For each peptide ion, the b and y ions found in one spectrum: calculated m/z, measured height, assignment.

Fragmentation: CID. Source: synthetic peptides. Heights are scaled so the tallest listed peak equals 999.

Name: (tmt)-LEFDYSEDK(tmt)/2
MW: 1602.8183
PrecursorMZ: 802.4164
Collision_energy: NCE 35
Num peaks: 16
343.254 120 b1
376.276 599 y1
472.297 280 b2
491.303 140 y2
619.365 100 b3
620.345 70 y3
707.377 160 y4
734.392 999 b4
870.441 769 y5
897.456 110 b5
984.488 70 b6
985.468 160 y6
1113.530 130 b7
1132.536 270 y7
1228.557 659 b8
1261.579 190 y8

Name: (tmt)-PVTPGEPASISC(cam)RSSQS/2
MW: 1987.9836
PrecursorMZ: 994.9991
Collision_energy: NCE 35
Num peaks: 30
327.223 10 b1
426.291 280 b2
527.339 559 b3
564.274 20 y5
681.413 80 b5
683.307 30 y13²⁺
724.304 30 y6
731.833 20 y14²⁺
782.357 210 y15²⁺
791.416 160 b13²⁺
810.456 609 b6
811.336 310 y7
834.932 40 b14²⁺
878.448 180 b15²⁺
907.509 90 b7
924.420 110 y8
942.478 490 b16²⁺
978.546 100 b8
1011.452 60 y9
1065.578 70 b9
1082.490 20 y10
1178.662 100 b10
1179.542 719 y11
1265.694 50 b11
1308.585 50 y12
1365.606 70 y13
1425.724 10 b12
1462.659 999 y14
1563.707 250 y15
1662.775 30 y16

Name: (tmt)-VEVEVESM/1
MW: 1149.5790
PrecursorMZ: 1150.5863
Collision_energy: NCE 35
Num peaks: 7
329.239 30 b1
458.281 240 b2
557.350 200 b3
686.392 709 b4
785.461 599 b5
914.503 999 b6
1001.535 480 b7

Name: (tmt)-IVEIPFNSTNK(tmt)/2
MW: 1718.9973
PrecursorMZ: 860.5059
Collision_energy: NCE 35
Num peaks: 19
343.254 110 b1
376.276 30 y1
442.323 80 b2
490.319 30 y2
571.365 579 b3
591.366 30 y3
678.398 50 y4
684.449 460 b4
781.502 20 b5
792.441 40 y5
928.570 20 b6
939.510 30 y6
1036.562 999 y7
1042.613 20 b7
1129.646 10 b8
1149.646 170 y8
1278.689 120 y9
1344.736 20 b10
1377.758 170 y10

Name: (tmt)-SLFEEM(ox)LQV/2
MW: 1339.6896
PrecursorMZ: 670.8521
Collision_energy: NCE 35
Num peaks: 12
246.145 111 y2
359.229 67 y3
430.286 67 b2
506.264 89 y4
577.355 200 b3
635.307 266 y5
706.397 222 b4
764.349 44 y6
835.440 200 b5
911.418 22 y7
982.475 999 b6
1095.559 577 b7

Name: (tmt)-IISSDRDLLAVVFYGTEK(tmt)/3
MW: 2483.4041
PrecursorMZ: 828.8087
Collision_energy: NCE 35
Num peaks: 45
343.254 217 b1
376.276 358 y1
413.729 22 y5²⁺
451.269 43 b6²⁺
456.338 76 b2
487.263 33 y6²⁺
505.318 109 y2
508.782 141 b7²⁺
536.797 22 y7²⁺
543.370 98 b3
565.324 33 b8²⁺
586.332 22 y8²⁺
606.366 174 y3
621.866 76 b9²⁺
630.402 11 b4
657.385 402 b10²⁺
663.387 478 y4
678.392 43 y10²⁺
706.919 803 b11²⁺
734.934 54 y11²⁺
745.429 141 b5
756.453 999 b12²⁺
792.448 174 y12²⁺
870.498 195 y13²⁺
901.530 43 b6
911.519 413 b14²⁺
928.012 33 y14²⁺
940.030 109 b15²⁺
971.528 239 y15²⁺
973.519 315 y6
990.554 98 b16²⁺
1015.044 54 y16²⁺
1016.557 43 b7
1055.075 402 b17²⁺
1071.586 402 y17²⁺
1072.588 326 y7
1129.641 43 b8
1171.656 33 y8
1242.693 43 y9
1313.763 43 b10
1355.777 11 y10
1412.831 65 b11
1468.861 11 y11
1511.899 43 b12
1583.888 11 y12

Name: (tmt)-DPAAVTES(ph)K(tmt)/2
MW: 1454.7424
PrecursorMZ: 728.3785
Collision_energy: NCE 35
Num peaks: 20
345.197 999 b1
376.276 729 y1
436.720 30 y5²⁺
442.250 40 b2
472.239 40 y6²⁺
507.757 110 y7²⁺
513.287 140 b3
543.274 140 y2
556.284 140 y8²⁺
584.324 300 b4
672.317 390 y3
683.393 519 b5
773.364 180 y4
784.440 140 b6
872.433 80 y5
913.483 280 b7
943.470 60 y6
1014.507 400 y7
1080.481 20 b8
1111.560 779 y8

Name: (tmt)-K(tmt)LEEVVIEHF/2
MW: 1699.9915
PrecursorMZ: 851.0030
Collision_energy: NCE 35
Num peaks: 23
303.145 110 y2
432.188 60 y3
436.729 10 y7²⁺
501.251 20 y8²⁺
529.337 180 b5²⁺
545.272 60 y4
557.793 10 y9²⁺
578.871 380 b6²⁺
587.428 50 b1
635.413 280 b7²⁺
644.340 40 y5
700.512 999 b2
743.409 50 y6
768.464 809 b9²⁺
829.555 160 b3
872.451 30 y7
958.597 90 b4
1001.494 20 y8
1057.666 140 b5
1114.578 30 y9
1156.734 240 b6
1269.818 270 b7
1398.861 450 b8

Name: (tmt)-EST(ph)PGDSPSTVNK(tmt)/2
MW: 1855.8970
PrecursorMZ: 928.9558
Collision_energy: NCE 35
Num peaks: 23
359.213 50 b1
376.276 90 y1
446.245 20 b2
490.319 50 y2
538.793 20 y8²⁺
589.387 30 y3
615.830 10 y10²⁺
627.259 90 b3
690.435 40 y4
724.312 10 b4
777.467 40 y5
781.333 80 b5
874.520 190 y6
896.360 999 b6
961.552 799 y7
983.392 30 b7
1076.578 40 y8
1133.600 10 y9
1167.477 30 b9
1230.653 969 y10
1367.593 20 b11
1481.636 20 b12
1498.699 10 y12

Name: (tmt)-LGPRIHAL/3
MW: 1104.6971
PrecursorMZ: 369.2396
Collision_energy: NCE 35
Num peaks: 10
132.102 60 y1
203.139 90 y2
327.218 60 b4²⁺
353.722 180 y6²⁺
383.760 10 b5²⁺
400.276 10 b2
452.290 450 b6²⁺
453.282 999 y4
487.809 300 b7²⁺
497.328 539 b3